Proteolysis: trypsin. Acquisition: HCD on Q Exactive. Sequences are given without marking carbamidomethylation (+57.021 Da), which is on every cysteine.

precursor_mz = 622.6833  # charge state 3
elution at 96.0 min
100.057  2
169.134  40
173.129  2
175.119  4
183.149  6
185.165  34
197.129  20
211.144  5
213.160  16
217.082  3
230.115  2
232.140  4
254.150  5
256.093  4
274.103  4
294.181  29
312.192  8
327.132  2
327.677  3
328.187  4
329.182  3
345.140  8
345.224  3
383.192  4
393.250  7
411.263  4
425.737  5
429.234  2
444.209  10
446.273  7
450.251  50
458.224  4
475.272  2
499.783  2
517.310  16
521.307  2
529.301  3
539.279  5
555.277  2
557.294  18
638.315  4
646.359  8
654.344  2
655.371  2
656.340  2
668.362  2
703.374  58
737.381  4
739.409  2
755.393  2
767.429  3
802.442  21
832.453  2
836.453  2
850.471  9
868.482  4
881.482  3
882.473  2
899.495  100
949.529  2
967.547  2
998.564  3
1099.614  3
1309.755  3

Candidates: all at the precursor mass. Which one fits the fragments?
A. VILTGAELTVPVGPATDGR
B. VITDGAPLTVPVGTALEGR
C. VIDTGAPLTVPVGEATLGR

C

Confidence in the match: confident
Fragment assignments: 169.134 (int(VP-CO)), 175.119 (y1), 183.149 (int(PL-CO)), 185.165 (a2), 197.129 (int(VP)), 211.144 (int(PL)), 213.160 (b2), 217.082 (int(DT)), 230.115 (int(TGA)), 232.140 (y2), 254.150 (int(PVG)), 256.093 (int(DTG-H2O)), 274.103 (int(DTG)), 294.181 (int(PLT-H2O)), 312.192 (int(PLT)), 328.187 (b3), 345.140 (int(DTGA)), 345.224 (y3), 383.192 (int(PVGE)), 411.263 (int(PLTV)), 429.234 (b4), 446.273 (y4), 450.251 (y9²⁺), 499.783 (y10²⁺), 517.310 (y5), 529.301 (a6), 539.279 (b6-H2O), 555.277 (int(PVGEAT)), 557.294 (b6), 646.359 (y6), 654.344 (b7), 655.371 (y13²⁺), 703.374 (y7), 767.429 (b8), 802.442 (y8), 850.471 (b9-H2O), 868.482 (b9), 881.482 (y9-H2O), 882.473 (y9-NH3), 899.495 (y9), 949.529 (b10-H2O), 967.547 (b10), 998.564 (y10), 1099.614 (y11), 1309.755 (y13)